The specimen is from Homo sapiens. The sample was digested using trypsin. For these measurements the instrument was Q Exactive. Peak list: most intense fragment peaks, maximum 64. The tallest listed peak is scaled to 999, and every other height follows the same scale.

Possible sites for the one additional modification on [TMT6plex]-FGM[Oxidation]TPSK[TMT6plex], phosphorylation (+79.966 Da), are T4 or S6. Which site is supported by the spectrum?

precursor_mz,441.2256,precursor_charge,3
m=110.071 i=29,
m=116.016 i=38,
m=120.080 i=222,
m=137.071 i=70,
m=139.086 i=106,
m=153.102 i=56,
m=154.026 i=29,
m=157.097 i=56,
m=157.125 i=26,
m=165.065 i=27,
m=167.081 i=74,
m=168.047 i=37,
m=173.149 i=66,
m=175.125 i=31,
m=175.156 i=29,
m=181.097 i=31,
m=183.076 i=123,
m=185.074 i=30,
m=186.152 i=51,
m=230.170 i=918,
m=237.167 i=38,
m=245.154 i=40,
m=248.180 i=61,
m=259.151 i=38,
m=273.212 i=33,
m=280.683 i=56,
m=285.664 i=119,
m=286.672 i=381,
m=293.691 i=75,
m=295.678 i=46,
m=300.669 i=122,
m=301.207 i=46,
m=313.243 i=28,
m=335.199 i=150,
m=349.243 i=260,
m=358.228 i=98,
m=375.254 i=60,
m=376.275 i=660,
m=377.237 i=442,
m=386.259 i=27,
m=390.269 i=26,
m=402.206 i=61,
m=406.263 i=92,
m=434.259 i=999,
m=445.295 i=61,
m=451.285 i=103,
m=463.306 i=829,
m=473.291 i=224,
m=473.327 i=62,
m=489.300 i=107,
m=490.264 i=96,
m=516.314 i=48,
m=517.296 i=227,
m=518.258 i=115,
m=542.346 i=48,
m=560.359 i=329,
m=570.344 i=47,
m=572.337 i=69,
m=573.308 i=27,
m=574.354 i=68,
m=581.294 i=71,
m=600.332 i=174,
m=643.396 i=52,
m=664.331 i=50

The modified residue is T4: [TMT6plex]-FGM[Oxidation]T[Phospho]PSK[TMT6plex]. When tested against y3++ at 280.683, y2 at 463.306 and y3 at 560.359, the placement at T4 holds and the placement at S6 does not.

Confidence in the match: very high, 99%
Fragment matches:
376.275	y1
463.306	y2
560.359	y3
280.683	y3++
377.237	b1
434.259	b2
581.294	b3
445.295	y2-H2O
542.346	y3-H2O
643.396	y4-H3PO4
517.296	b3-CH4SO
664.331	b4-H3PO4
349.243	a1
406.263	a2
120.080	imm(F)
230.170	tag ion